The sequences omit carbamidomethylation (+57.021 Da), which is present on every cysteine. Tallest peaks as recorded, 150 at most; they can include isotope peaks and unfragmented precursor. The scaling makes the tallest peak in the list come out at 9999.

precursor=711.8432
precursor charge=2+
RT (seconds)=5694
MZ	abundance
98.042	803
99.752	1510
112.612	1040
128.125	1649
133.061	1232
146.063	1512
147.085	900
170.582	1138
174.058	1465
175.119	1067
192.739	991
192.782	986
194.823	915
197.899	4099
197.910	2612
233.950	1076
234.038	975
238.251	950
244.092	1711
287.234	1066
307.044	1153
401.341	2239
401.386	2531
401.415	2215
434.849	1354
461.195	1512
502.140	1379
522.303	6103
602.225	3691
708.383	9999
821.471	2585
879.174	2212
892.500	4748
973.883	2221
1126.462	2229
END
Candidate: [Acetyl]-MDQNALWSIFR
Estimated confidence: near certain
Modifications: acetylation on the N-terminus
Molecular formula: C64H95N17O18S
Mass error: -3.0 ppm
Matched intensity: 45%
Cleavages seen: 6 of 10
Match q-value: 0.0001
Protein match: Programmed cell death protein, putative (G4LZ74)
Species: Schistosoma mansoni
Observed mass: 1421.672 Da
Order not shown by the fragments: D2-N4, S8-F10
Annotation: 146.063 a1, 174.058 b1, 175.119 y1, 244.092 DQ internal, 522.303 y4, 602.225 b5, 708.383 y5, 821.471 y6, 892.500 y7

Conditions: Sample organism: Schistosoma mansoni. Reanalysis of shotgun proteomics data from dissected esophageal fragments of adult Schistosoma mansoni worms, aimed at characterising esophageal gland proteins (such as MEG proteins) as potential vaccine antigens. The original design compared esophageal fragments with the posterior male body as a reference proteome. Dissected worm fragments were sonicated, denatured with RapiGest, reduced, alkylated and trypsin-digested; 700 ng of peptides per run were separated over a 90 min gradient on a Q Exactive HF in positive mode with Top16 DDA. Experimental condition: material: esophageal fragment of adult worm; time: adult, 45 days after mouse infection. The protease used was trypsin. Recorded on Q Exactive HF.